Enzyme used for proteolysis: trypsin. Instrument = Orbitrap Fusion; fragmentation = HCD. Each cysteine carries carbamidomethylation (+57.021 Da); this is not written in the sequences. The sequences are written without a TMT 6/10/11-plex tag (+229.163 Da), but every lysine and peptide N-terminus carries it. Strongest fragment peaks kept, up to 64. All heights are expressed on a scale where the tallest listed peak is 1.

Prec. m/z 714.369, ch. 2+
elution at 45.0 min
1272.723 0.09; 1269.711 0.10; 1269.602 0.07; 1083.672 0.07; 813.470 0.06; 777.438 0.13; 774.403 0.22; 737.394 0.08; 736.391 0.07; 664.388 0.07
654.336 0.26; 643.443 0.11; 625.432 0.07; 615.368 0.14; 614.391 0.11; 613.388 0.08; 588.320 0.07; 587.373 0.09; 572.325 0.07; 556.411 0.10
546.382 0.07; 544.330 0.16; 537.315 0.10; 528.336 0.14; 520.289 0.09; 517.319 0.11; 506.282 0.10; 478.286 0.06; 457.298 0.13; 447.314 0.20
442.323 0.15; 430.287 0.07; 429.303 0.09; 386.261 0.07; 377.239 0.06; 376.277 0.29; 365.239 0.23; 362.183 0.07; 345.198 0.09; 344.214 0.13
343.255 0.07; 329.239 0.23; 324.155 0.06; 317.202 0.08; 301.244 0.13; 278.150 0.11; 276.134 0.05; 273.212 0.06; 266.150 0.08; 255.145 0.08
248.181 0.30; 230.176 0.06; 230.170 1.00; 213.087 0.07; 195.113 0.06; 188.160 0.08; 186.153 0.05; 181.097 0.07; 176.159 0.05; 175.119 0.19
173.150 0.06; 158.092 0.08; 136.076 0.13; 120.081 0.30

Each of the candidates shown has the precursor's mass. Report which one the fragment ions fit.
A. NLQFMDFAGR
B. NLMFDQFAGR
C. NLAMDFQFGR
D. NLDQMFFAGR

C, i.e. NLAMDFQFGR. Counting the matched b and y ions gives 3 for A, 3 for B, 6 for C and 4 for D.

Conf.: secure, 99%
Assigned peaks: y1 at 175.119, y5 at 654.336, b1 at 344.214, b2 at 457.298, b3 at 528.336, b5 at 774.403, y1-NH3 at 158.092, y3-NH3 at 362.183, a2 at 429.303, F immonium at 120.081, whole tag at 230.170